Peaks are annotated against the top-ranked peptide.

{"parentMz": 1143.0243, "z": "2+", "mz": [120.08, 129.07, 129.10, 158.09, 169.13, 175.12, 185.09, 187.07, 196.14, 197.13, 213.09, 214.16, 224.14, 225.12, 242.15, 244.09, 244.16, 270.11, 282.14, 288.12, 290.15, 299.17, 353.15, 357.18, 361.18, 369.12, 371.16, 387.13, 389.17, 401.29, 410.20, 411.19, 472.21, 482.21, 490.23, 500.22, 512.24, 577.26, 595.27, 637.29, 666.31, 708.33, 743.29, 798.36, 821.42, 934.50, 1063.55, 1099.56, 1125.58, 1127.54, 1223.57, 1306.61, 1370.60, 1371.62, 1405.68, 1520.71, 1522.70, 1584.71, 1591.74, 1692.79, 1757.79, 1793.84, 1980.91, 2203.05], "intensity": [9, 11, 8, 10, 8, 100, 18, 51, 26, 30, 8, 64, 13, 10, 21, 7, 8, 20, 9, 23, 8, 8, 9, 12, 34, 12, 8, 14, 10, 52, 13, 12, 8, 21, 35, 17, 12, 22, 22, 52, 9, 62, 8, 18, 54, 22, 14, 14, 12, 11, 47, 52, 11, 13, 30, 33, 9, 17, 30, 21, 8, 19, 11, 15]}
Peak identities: y1 175.12; y2 290.15; y3 361.18; y4 490.23; y5 637.29; y6 708.33; y7 821.42; y8 934.50; y9 1063.55; y10 1223.57; y11 1370.60; y13 1584.71; b2 242.15; b3 299.17; y1-NH3 158.09; y4-H2O 472.21; y11-CH4SO 1306.61; y12-CH4SO 1405.68; y13-CH4SO 1520.71; y14-CH4SO 1591.74; y15-CH4SO 1692.79; y16-CH4SO 1793.84; b2-H2O 224.14; b2-NH3 225.12; b3-NH3 282.14; b4-H2O 410.20; b4-NH3 411.19; b5-NH3 512.24; b8-H2O 798.36; a2 214.16; GE internal 187.07; GET-H2O internal 270.11; GET internal 288.12; GETT internal 389.17; F immonium 120.08
Shortlist: {"QIGETTADVM(ox)C(cam)EILAFEADR": "very high"}
Elemental formula: C95H153N25O36S2
Monoisotopic mass: 2284.0351 Da
Intensity explained: 69%
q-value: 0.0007
Observed mass: 2284.034 Da
Residues the ladder does not order: Q1-I2, E4-A7, D8-V9

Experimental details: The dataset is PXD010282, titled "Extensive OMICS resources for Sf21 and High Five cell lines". Species in the dataset: Spodoptera frugiperda and Trichoplusia ni. The peptides result from digestion with trypsin. Note that fragments of known charge are reported as if singly charged.